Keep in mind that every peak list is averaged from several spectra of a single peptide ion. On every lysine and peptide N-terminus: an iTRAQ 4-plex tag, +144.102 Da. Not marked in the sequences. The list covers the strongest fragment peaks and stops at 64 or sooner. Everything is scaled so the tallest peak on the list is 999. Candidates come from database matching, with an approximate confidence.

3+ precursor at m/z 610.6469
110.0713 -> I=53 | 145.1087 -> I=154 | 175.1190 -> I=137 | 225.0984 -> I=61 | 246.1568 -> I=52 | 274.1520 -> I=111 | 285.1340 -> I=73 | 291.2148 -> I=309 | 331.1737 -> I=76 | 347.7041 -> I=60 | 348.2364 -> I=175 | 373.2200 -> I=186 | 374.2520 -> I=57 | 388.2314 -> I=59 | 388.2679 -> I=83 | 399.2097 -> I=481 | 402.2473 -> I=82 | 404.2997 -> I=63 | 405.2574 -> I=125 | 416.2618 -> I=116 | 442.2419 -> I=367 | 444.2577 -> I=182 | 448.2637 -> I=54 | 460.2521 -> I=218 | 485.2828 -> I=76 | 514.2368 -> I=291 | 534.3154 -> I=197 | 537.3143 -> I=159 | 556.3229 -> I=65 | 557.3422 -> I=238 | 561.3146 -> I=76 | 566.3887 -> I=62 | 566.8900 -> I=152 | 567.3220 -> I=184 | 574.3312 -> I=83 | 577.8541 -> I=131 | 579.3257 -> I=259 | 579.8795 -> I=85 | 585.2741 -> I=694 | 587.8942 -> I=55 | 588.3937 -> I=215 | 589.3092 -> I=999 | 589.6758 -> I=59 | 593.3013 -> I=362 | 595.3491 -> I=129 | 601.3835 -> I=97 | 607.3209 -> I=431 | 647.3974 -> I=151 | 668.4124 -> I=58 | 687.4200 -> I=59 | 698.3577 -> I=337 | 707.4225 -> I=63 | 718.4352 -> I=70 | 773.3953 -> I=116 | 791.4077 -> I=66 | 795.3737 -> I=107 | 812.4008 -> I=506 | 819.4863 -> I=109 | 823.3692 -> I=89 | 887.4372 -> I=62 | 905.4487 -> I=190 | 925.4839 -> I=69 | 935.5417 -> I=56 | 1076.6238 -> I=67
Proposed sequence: EVSFPSNINLADSHR - firm, 99%
Mods: only the fixed ones; Intensity explained: 56%
Assignments:
- b(4)-H2O+, 589.3092
- y(5)+, 585.2741
- y(7)+, 812.4008
- y(3)+, 399.2097
- b(4)+, 607.3209
- b(3)-H2O+, 442.2419
- y(6)+, 698.3577
- y(4)+, 514.2368
- a(4)+, 579.3257
- b(3)+, 460.2521
- b(7)+, 905.4487
- b(2)+, 373.2200
- cleaved tag, 145.1087
- y(1)+, 175.1190
- b(6)-H2O+, 773.3953
- b(1)+, 274.1520
- y(7)-NH3+, 795.3737
- y(8)+, 925.4839
- b(6)+, 791.4077
- b(7)-H2O+, 887.4372
- int. SH, 225.0984
- imm. H, 110.0713
- a(1)+, 246.1568

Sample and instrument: Taxonomy: Plasmodium falciparum. Precursor fragmentation: HCD.